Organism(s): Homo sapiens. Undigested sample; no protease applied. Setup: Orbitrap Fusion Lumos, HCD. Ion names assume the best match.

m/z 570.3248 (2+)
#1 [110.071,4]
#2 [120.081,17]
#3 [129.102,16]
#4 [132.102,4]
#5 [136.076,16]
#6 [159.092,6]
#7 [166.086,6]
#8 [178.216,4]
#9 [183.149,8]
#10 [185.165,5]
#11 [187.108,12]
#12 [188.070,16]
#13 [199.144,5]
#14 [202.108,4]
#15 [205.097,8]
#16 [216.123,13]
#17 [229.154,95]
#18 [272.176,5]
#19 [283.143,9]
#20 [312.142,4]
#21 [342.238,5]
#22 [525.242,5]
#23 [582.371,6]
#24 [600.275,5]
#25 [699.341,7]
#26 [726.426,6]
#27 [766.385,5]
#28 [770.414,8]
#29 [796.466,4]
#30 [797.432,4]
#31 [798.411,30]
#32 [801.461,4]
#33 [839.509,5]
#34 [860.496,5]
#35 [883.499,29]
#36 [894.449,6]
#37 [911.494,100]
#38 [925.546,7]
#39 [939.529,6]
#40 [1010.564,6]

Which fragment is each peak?
132.10 (y1 +I), 229.15 (y2 +P), 342.24 (y3 +L), 925.55 (y8), 600.28 (b5), 699.34 (b6 +V), 798.41 (b7 +V), 911.49 (b8 +L), 187.11 (a2), 770.41 (a7), 883.50 (a8), 199.14 (internal VV)

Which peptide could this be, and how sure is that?
DVDNRVVLPI, 0.99